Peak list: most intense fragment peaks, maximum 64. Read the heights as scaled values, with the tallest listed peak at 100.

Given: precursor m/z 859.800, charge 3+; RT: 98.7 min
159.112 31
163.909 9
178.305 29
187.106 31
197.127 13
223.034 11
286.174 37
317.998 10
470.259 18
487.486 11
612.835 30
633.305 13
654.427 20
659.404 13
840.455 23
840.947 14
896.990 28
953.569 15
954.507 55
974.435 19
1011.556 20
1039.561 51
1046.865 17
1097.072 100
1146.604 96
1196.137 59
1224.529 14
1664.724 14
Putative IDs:
1. SVVVN(deam)GIDLLENVPPRTENELLR | good, 90%
Modifications: deamidation on N5 | Molecular formula: C112H189N31O38 | Monoisotopic mass: 2576.3810 Da | Intensity explained: 74% | Bonds covered: 9 of 22 | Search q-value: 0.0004 | Measured neutral mass: 2576.378 Da | Stretches of unproven order: S1-V2, G6-I7, E11-V13, P14-R23
Fragment annotation: {"159.112": "a2", "187.106": "b2", "197.127": "int. VP", "286.174": "b3", "470.259": "int. LLEN", "612.835": "y10(2+)", "840.455": "y14(2+)", "896.990": "y15(2+)", "954.507": "y16(2+)", "1011.556": "b10", "1039.561": "y18(2+)", "1097.072": "y19(2+)", "1146.604": "y20(2+)", "1196.137": "y21(2+)"}

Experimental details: Organism(s): Homo sapiens. Cleaved with trypsin. Setup: Orbitrap Fusion Lumos, HCD.